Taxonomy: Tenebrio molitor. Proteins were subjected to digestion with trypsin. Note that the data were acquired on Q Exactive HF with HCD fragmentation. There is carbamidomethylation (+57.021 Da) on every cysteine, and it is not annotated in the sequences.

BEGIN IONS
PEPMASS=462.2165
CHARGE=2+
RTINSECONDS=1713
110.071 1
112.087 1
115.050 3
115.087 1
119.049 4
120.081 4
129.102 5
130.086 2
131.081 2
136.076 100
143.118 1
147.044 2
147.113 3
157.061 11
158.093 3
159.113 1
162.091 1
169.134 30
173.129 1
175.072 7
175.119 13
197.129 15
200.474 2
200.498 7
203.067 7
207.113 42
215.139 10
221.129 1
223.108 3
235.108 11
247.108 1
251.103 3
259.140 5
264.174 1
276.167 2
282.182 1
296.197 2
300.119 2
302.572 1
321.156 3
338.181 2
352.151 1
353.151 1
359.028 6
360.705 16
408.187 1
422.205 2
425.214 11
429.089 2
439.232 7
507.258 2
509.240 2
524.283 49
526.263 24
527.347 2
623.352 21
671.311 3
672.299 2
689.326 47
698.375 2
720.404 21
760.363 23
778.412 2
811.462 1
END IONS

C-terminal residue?
Arginine (R).

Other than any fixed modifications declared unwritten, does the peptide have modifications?
No reportable modification.

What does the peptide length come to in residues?
7 residues long.

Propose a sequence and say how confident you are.
YAYSYTR (0.99)

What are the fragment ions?
Y immonium (136.076), y5+ (689.326), a2+ (207.113), y4+ (526.263), y6+ (760.363), y1+ (175.119), b2+ (235.108), y3+ (439.232), y2-NH3+ (259.140), internal YS (251.103), internal YS-CO (223.108), y5-H2O+ (671.311), y1-NH3+ (158.093), y5-NH3+ (672.299), y2+ (276.167), y3-NH3+ (422.205), y4-NH3+ (509.240), R-NH3 immonium (112.087), internal SYT (352.151)
Probably co-isolated: SDPVVSYR, 2+, precursor 461.73. Ions: b2+ (203.067), b3+ (300.119), y2+ (338.181), y3+ (425.214), y4+ (524.283), y5+ (623.352), y6+ (720.404)